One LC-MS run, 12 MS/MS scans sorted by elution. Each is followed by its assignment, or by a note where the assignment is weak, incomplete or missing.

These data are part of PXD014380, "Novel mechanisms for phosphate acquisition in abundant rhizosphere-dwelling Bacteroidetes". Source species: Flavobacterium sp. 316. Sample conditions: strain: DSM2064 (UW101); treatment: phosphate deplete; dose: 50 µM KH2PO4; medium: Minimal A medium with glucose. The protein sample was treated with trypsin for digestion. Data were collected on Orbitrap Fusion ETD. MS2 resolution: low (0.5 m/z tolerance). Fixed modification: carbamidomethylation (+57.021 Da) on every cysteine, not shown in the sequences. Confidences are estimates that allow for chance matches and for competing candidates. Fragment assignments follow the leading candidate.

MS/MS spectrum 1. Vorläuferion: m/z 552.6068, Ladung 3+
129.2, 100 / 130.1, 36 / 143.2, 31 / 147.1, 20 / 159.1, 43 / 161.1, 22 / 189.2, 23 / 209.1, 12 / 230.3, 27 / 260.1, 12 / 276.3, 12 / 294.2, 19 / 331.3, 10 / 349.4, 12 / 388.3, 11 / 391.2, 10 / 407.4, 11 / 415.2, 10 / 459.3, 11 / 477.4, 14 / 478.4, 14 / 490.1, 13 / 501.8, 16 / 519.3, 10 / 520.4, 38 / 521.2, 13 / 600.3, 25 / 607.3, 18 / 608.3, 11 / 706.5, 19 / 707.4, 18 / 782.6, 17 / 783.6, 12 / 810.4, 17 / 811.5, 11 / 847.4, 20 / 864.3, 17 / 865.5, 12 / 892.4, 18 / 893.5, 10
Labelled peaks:
y1-H2O+: 129.2
Imm-W: 159.1
b2+: 189.2
a2+: 161.1
y1+: 147.1
y6+: 706.5
y4+: 477.4
y13+++: 490.1
b5++: 260.1
b5+: 519.3
Putative peptide: STTKTSWGTNDAMKK - 0.90

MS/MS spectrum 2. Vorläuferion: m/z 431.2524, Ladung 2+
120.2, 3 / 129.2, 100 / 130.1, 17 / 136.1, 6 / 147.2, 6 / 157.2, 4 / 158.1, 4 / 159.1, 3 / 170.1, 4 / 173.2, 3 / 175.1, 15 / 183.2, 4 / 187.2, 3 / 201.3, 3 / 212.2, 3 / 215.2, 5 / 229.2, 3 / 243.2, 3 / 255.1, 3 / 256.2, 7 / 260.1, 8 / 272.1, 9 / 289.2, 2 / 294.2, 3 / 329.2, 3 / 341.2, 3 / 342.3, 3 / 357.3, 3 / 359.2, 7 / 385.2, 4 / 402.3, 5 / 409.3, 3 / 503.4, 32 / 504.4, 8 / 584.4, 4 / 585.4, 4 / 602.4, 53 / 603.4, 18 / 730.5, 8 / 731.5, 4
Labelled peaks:
y5+: 602.4
y4+: 503.4
y5+ iso1: 603.4
y1+: 175.1
y2-NH3+: 272.1
y6+: 730.5
b2+: 260.1
y4+ iso1: 504.4
b3+: 359.2
y3+: 402.3
y5-NH3+: 585.4
y3-NH3+: 385.2
y1-NH3+: 158.1
y6+ iso1: 731.5
y1-H2O+: 157.2
y5-H2O+: 584.4
b3-H2O+: 341.2
y2+: 289.2
Putative peptide: MKVTLNR - 0.95

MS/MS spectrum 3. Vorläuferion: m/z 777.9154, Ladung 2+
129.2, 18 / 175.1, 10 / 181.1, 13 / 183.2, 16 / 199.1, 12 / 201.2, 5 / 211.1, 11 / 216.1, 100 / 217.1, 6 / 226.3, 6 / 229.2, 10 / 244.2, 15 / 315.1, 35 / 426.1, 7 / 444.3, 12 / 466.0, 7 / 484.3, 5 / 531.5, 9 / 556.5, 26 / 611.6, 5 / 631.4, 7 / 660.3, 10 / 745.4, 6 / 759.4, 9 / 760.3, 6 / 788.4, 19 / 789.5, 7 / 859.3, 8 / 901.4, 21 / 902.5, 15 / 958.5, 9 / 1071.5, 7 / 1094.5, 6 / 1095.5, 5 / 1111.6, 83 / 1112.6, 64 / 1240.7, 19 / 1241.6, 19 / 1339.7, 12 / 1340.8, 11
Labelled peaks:
b2+: 216.1
y9+: 1111.6
y9+ iso1: 1112.6
b3+: 315.1
y9++: 556.5
y7+: 901.4
y6+: 788.4
y10+: 1240.7
y7+ iso1: 902.5
b2-NH3+: 199.1
b4+: 444.3
y11+: 1339.7
y11+ iso1: 1340.8
y5+: 660.3
y1+: 175.1
b4-H2O+: 426.1
y6+ iso1: 789.5
y9-NH3+: 1094.5
y9-NH3+ iso1: 1095.5
Putative peptide: SQVEPILQENKNR - 0.99

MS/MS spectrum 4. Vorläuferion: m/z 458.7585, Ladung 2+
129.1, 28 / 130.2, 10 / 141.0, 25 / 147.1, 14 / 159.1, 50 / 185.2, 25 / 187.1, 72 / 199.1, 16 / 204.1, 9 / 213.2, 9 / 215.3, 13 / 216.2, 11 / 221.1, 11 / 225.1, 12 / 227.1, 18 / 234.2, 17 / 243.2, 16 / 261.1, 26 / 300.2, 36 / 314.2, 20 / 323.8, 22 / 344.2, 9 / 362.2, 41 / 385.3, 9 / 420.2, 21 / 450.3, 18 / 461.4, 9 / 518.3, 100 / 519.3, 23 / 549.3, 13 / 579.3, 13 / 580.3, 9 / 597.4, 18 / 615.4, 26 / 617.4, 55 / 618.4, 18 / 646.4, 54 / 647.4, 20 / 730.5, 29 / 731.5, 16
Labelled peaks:
y6+: 518.3
b2+: 187.1
y7+: 617.4
a2+: 159.1
y4+: 362.2
b3+: 300.2
y8+: 730.5
y1-H2O+: 129.1
y3+: 261.1
y6+ iso1: 519.3
y7+ iso1: 618.4
y3-H2O+: 243.2
y8+ iso1: 731.5
y1+: 147.1
y2+: 204.1
y5+: 461.4
y4-H2O+: 344.2
Putative peptide: GELVGVTGGK - 0.99

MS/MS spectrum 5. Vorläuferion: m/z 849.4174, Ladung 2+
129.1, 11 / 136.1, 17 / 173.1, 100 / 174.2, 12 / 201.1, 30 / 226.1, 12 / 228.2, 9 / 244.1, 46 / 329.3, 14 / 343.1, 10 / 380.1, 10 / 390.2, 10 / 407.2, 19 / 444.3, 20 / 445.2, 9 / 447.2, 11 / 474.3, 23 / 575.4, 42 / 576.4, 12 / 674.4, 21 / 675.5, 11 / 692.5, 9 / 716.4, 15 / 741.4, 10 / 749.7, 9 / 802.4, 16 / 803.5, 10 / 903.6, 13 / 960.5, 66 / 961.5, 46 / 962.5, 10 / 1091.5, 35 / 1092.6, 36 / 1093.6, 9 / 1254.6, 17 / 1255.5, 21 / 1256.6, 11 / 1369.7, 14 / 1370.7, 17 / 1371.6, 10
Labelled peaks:
a2+: 173.1
y9+: 960.5
y9+ iso1: 961.5
y5+: 575.4
y10+: 1091.5
b2+: 201.1
y4+: 474.3
y6+: 674.4
b4+: 444.3
y11+: 1254.6
Imm-Y: 136.1
y7+: 802.4
b3+: 329.3
y12+: 1369.7
y8+: 903.6
y5+ iso1: 576.4
y6+ iso1: 675.5
y1-H2O+: 129.1
y7+ iso1: 803.5
y13++: 749.7
Putative peptide: TVQDYMGTQVTGNRK - 0.99

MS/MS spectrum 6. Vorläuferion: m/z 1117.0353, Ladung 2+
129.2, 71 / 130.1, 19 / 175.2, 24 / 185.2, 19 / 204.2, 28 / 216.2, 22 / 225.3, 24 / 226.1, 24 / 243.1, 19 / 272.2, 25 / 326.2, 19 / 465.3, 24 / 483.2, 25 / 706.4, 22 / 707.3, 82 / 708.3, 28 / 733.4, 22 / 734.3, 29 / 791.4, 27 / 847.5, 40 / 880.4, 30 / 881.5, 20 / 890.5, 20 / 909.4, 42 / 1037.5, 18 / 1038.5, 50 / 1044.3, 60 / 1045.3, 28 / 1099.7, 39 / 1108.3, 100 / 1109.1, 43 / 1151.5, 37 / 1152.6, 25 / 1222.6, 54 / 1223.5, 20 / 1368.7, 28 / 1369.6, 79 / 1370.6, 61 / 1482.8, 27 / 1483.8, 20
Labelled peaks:
p-H2O++: 1108.3
y7+: 707.3
y13+: 1369.6
y13+ iso1: 1370.6
y12+: 1222.6
y10+: 1038.5
y9+: 909.4
b7-NH3+: 847.5
y11+: 1151.5
b6-NH3+: 734.3
y7+ iso1: 708.3
y14+: 1482.8
b4-NH3+: 483.2
y2+: 272.2
y11+ iso1: 1152.6
y1+: 175.2
b6-H2O+: 733.4
b12++: 706.4
y12+ iso1: 1223.5
y14+ iso1: 1483.8
b2+: 243.1
Putative peptide: QNKENHIFALESDSGGFSPR - 0.99

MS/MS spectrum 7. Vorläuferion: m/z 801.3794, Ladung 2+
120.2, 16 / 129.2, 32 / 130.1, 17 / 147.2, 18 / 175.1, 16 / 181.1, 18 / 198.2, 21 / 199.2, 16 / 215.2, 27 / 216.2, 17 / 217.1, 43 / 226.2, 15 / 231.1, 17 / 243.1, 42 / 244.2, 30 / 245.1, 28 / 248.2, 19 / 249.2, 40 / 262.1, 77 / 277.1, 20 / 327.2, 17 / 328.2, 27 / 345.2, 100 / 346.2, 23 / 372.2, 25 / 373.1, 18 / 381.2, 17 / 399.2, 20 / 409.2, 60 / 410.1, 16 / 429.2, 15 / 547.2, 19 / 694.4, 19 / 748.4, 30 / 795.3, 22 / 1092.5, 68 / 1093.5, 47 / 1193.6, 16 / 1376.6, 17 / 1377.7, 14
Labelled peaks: none
Putative peptide: no reliable match

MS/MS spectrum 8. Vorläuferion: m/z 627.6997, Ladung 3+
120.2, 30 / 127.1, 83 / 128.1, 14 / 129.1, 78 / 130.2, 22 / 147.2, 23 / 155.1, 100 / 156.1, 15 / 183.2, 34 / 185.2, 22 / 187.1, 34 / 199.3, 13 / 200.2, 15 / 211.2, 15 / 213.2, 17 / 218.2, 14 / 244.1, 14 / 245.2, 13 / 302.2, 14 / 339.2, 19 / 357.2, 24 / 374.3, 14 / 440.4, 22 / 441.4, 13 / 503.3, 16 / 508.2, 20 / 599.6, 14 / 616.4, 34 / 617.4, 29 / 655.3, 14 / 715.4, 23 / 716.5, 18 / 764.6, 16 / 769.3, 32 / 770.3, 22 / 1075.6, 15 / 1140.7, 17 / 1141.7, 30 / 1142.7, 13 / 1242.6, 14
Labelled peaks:
b2+: 155.1
a2+: 127.1
y1-H2O+: 129.1
y5+: 616.4
Imm-F: 120.2
y3-NH3+: 357.2
y6+: 715.4
y1+: 147.2
y10+: 1140.7
y4+: 503.3
y3+: 374.3
b3+: 302.2
Putative peptide: GPFPIKTPSQLVLENIK - 0.99

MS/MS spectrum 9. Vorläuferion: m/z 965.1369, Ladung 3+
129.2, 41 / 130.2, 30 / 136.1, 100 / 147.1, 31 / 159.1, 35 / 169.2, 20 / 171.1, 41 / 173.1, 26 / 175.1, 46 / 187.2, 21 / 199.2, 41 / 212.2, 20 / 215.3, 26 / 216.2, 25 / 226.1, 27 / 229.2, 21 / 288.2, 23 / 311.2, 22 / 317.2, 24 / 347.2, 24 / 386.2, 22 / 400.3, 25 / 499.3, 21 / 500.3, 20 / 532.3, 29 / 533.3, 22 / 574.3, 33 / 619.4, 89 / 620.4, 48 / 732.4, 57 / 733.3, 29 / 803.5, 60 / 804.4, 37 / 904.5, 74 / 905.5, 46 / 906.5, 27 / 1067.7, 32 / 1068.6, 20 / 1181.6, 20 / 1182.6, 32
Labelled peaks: none
Putative peptide: unassigned

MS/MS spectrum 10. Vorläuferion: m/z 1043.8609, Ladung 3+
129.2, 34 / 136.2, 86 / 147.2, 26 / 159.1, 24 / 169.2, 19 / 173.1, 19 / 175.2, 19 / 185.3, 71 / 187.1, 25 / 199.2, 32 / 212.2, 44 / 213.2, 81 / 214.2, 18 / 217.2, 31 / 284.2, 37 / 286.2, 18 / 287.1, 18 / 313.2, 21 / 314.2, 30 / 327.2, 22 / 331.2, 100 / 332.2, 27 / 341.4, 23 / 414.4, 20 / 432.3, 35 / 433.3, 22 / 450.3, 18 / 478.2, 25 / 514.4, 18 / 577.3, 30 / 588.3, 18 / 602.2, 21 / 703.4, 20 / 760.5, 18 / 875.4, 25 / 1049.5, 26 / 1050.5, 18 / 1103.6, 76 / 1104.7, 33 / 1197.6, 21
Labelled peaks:
y3+: 331.2
Imm-Y: 136.2
b2+: 213.2
y10+: 1103.6
a2+: 185.3
b3+: 284.2
y4+: 432.3
y1-H2O+: 129.2
y10+ iso1: 1104.7
y3-NH3+: 314.2
y1+: 147.2
Imm-W: 159.1
y3-H2O+: 313.2
y6+ or y11++: 602.2
y4-H2O+: 414.4
Putative peptide: VLATNPFSYLSAGEPGWHVPEQFGITPSK - 0.90

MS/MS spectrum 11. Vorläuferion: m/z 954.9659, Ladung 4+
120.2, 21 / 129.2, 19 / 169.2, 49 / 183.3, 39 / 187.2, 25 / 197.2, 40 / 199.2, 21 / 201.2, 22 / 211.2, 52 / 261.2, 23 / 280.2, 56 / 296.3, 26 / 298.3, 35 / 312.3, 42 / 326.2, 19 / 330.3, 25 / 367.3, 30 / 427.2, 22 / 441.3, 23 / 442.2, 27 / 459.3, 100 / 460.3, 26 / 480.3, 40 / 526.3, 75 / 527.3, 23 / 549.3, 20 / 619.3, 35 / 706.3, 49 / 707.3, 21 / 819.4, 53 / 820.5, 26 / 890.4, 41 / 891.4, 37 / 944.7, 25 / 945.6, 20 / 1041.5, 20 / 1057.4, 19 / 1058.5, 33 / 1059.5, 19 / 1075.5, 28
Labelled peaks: none
Putative peptide: no confident match

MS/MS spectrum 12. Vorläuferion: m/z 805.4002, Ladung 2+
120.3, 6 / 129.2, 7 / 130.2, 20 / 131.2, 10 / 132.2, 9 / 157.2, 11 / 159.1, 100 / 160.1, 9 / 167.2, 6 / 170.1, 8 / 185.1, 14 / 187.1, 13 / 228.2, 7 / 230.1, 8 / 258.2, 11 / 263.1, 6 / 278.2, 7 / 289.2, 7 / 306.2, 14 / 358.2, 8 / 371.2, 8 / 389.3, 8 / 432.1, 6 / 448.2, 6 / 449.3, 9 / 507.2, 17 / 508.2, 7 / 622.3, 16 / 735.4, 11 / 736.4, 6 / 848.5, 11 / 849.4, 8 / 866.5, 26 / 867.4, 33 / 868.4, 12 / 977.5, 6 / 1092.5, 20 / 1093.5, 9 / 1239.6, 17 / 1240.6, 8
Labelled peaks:
Imm-W: 159.1
y9+: 1092.5
y1-NH3+: 130.2
y4+: 507.2
y10+: 1239.6
y5+: 622.3
b2+: 185.1
y6+: 735.4
y7+: 848.5
a2+: 157.2
y9+ iso1: 1093.5
y3-NH3+: 389.3
y10+ iso1: 1240.6
b3+: 371.2
y2+: 278.2
y1-H2O+: 129.2
y4+ iso1: 508.2
y8+: 977.5
b2-H2O+: 167.2
Imm-F: 120.3
y6+ iso1: 736.4
Putative peptide: IAWFDELLDTQMK - 0.99